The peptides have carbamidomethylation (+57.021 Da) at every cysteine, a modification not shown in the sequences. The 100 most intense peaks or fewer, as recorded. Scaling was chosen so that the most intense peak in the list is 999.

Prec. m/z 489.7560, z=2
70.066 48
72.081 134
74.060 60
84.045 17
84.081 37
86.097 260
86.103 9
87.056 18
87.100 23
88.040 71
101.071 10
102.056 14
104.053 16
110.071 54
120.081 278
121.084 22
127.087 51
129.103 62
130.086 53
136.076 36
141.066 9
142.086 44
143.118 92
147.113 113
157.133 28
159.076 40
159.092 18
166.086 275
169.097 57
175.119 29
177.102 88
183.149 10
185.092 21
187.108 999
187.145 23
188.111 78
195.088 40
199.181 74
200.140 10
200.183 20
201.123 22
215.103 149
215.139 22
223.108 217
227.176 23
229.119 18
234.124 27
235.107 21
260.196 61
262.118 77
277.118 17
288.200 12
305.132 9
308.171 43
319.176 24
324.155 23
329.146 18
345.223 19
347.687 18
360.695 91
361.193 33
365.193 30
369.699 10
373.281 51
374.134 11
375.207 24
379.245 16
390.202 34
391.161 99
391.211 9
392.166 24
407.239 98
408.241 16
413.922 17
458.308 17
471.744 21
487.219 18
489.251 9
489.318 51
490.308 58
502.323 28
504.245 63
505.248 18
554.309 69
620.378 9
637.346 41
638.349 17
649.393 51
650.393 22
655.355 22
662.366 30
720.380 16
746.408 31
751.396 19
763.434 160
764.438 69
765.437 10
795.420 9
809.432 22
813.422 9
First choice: HGLVFTTGF [secure]
Mods: none; Molecular formula: C47H67N11O12; Precursor error: +0.4 ppm; Share of listed intensity explained: 31%; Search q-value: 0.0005; Protein match: Coronin (PSYICH_LOCUS3193, A0A9P0CIT1); Protein's organism: Psylliodes chrysocephalus; Precursor neutral mass: 977.497 Da; Order not fixed by the main ion series: H1-G2
Ions assigned:
* 72.081 = imm(V)
* 74.060 = imm(T)
* 86.097 = imm(L/I)
* 87.100 = imm(L/I)+i
* 110.071 = imm(H)
* 120.081 = imm(F)
* 121.084 = imm(F)+i
* 166.086 = y1
* 195.088 = b2
* 223.108 = y2
* 308.171 = b3
* 319.176 = b6-H2O^2
* 324.155 = y3
* 369.699 = b7-H2O^2
* 379.245 = a4
* 407.239 = b4
* 408.241 = b4+i
* 554.309 = b5
* 637.346 = b6-H2O
* 638.349 = b6-H2O+i
* 655.355 = b6
* 795.420 = b8-H2O
* 813.422 = b8

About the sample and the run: The sample under study is from Psylliodes chrysocephalus. Enzymatic digestion was performed using trypsin. Precursors were fragmented using HCD; instrument: Q Exactive.